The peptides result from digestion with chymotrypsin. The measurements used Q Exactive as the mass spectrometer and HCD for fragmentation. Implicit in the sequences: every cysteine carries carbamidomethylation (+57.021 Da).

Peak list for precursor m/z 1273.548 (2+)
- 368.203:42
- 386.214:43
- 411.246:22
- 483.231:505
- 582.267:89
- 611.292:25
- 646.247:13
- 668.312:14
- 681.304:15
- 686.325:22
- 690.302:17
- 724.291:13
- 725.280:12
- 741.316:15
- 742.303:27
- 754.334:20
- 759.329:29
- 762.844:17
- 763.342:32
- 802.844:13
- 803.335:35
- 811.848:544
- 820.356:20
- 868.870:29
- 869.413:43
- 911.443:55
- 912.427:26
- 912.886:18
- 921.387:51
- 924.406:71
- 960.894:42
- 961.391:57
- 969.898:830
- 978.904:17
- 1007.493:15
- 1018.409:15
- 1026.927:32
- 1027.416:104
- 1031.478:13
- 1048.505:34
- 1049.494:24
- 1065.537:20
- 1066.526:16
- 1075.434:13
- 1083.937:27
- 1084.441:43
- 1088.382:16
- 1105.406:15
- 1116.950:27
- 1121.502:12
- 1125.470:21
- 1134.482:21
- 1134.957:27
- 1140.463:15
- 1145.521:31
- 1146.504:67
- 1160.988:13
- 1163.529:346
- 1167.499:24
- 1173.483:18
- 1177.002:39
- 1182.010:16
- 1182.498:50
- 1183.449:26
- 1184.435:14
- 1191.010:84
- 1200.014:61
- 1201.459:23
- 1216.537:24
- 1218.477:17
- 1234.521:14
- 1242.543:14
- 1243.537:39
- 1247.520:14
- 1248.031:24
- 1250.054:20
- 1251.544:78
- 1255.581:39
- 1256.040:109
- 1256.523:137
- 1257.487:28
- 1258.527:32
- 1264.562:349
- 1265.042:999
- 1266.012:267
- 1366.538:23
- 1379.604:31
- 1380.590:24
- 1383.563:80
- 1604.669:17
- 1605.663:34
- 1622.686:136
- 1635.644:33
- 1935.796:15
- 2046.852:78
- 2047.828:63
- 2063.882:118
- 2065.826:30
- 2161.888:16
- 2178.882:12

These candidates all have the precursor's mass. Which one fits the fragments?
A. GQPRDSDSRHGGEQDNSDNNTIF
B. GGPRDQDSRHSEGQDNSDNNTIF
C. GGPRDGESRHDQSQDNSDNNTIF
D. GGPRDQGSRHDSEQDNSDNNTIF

GGPRDQGSRHDSEQDNSDNNTIF, listed as D.

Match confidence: near certain, 99%
Peaks accounted for: b4 368.203; b5 483.231; b11++ 582.267; b6 611.292; b7 668.312; b13-H2O++ 681.304; b13++ 690.302; b14++ 754.334; b15-H2O++ 802.844; b15-NH3++ 803.335; b15++ 811.848; b16++ 868.870; b9 911.443; y8 924.406; b18-H2O++ 960.894; b18-NH3++ 961.391; b18++ 969.898; b19-NH3++ 1018.409; b19++ 1026.927; b10-NH3 1031.478; b10 1048.505; b20-NH3++ 1075.434; b20++ 1083.937; b20++ iso1 1084.441; b21-H2O++ 1125.470; b11-H2O 1145.521; b11-NH3 1146.504; b11 1163.529; y10 1167.499; b22-H2O++ 1182.010; b22-NH3++ 1182.498; b22++ 1191.010; y21++ 1216.537; parent-NH3++ 1265.042; y12-NH3 1366.538; b13 1379.604; y12 1383.563; b15-H2O 1604.669; b15-NH3 1605.663; b15 1622.686; y14 1635.644; y17 1935.796; y18-NH3 2046.852; y18 2063.882; y19-NH3 2161.888; y19 2178.882